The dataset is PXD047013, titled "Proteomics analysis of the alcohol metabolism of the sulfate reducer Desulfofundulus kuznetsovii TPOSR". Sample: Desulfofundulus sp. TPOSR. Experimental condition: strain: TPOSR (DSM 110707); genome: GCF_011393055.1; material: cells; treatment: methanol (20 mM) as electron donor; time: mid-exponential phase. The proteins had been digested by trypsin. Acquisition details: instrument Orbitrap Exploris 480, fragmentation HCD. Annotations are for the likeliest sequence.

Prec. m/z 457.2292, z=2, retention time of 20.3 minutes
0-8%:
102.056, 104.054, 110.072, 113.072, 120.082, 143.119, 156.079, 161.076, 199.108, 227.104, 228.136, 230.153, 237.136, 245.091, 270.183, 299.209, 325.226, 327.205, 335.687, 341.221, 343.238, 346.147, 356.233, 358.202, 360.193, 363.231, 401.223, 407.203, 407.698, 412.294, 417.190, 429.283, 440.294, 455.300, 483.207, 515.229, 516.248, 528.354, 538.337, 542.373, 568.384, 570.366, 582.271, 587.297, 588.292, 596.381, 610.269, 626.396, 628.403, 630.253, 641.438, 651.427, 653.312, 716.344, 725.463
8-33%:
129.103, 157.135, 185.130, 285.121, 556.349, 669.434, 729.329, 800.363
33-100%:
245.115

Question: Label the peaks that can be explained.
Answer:
285.121 y2 +HE
515.229 y4 +MV
630.253 y5 +D
729.329 y6 +V
800.363 y7 +A
185.130 b2 +IA
157.135 a2
346.147 int. VDM
483.207 int. DMVH
102.056 imm E
104.054 imm M
110.072 imm H

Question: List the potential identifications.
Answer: IAVDMVHE, probability 99%

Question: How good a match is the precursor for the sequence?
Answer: That is an error of +6.9 ppm, since the calculated m/z is 457.2260.

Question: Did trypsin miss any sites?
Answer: None were missed.

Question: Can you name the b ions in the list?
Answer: b2.